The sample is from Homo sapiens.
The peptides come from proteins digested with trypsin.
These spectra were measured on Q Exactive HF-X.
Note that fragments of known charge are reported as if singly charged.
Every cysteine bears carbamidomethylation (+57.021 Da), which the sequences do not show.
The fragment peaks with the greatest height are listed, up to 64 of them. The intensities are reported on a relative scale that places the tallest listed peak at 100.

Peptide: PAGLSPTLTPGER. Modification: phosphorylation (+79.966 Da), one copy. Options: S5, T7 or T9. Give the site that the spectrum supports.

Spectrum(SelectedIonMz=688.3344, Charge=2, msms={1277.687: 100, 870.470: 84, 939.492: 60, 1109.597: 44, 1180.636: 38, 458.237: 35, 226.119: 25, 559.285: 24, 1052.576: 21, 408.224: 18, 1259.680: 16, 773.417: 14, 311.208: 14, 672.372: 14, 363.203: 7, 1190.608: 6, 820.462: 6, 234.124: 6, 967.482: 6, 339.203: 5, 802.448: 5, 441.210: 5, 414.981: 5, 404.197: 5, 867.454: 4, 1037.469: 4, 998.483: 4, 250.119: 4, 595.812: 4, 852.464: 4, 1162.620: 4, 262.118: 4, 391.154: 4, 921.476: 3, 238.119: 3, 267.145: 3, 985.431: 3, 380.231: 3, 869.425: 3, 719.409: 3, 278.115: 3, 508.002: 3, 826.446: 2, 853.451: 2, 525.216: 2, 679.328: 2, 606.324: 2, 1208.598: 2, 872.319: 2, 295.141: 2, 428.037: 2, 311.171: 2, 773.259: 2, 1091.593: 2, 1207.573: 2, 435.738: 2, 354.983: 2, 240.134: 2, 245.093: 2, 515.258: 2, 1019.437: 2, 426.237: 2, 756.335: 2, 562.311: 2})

S5 is the site: PAGLS(+79.97)PTLTPGER. Placement on S5 fits y_8(2+) at 435.738, y_7 at 773.417 and y_8 at 870.470; placement on T7 does not. The ions y_5 at 559.285, y_7 at 773.417 and y_8 at 870.470 fit S5 and not T9.

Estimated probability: 99%
Peak labels:
- b_3, 226.119
- a_4, 311.208
- b_4, 339.203
- b_5-H3PO4, 408.224
- y_8(2+), 435.738
- y_4-NH3, 441.210
- y_4, 458.237
- y_5, 559.285
- b_7-H3PO4, 606.324
- y_6, 672.372
- p-H2O(2+), 679.328
- b_8-H3PO4, 719.409
- y_7, 773.417
- b_9-H3PO4, 820.462
- y_8-H2O, 852.464
- y_8-NH3, 853.451
- y_8, 870.470
- y_9-H3PO4, 939.492
- y_9, 1037.469
- y_10-H3PO4, 1052.576
- y_11-H3PO4, 1109.597
- y_12-H3PO4, 1180.636
- y_11, 1207.573